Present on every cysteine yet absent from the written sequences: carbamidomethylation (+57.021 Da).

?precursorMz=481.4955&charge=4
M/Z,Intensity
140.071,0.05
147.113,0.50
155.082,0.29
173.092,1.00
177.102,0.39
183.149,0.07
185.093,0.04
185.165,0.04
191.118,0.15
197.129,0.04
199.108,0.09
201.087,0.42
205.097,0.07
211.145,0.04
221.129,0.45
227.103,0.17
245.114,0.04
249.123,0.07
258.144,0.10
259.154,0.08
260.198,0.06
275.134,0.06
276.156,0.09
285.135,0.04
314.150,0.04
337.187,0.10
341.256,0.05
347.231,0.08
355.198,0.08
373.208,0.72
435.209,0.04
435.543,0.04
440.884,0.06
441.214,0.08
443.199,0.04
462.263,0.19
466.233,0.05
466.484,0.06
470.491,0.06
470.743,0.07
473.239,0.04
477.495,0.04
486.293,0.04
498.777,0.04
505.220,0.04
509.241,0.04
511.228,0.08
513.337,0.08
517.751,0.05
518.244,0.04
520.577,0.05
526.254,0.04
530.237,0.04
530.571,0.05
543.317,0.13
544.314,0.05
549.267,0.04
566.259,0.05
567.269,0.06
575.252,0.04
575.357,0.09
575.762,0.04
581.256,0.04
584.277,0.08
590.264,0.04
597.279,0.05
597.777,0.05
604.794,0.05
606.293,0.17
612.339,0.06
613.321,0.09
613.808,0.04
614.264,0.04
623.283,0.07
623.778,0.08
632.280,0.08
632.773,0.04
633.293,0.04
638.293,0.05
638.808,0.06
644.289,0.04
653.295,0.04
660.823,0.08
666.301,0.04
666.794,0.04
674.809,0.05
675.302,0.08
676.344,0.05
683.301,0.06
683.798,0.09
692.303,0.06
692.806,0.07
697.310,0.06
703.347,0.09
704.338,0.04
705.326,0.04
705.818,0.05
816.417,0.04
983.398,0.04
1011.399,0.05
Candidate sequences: {"KVITAFNDGLNHLDSLK plus a calcium ion in place of two protons (+37.947 Da), site not determined": 0.90}
Ions assigned: y1+ +K = 147.11, y2+ +L = 260.20, y3+ +S = 347.23, y4+ +D = 462.26, y7+++ +NHL = 276.16, y9++ +GL = 498.78, y11++ +ND(ca) = 632.28, y12++ +F = 705.82, b3+ +KVI = 341.26, b5+ +TA = 513.34, b10++ = 549.27, b11++ +N = 606.29, b12++ +H = 674.81, b14+++ +LD = 526.25, y10-H2O++ = 566.26, y11-H2O++ = 623.28, y11-NH3++ = 623.78, y12-NH3++ = 697.31, b2-NH3+ = 211.15, b11-H2O++ = 597.28, b11-NH3++ = 597.78, b12-NH3++ = 666.30

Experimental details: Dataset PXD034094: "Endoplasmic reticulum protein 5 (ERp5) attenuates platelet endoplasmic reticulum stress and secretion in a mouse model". Biological source: Mus musculus. Conditions of this sample: genotype: wild type; material: platelet releasate; treatment: thrombin 0.5 U/ml; time: 5 min; sex: male. The proteins underwent trypsin digestion. Instrument used: Q Exactive HF. Fragmentation used: HCD.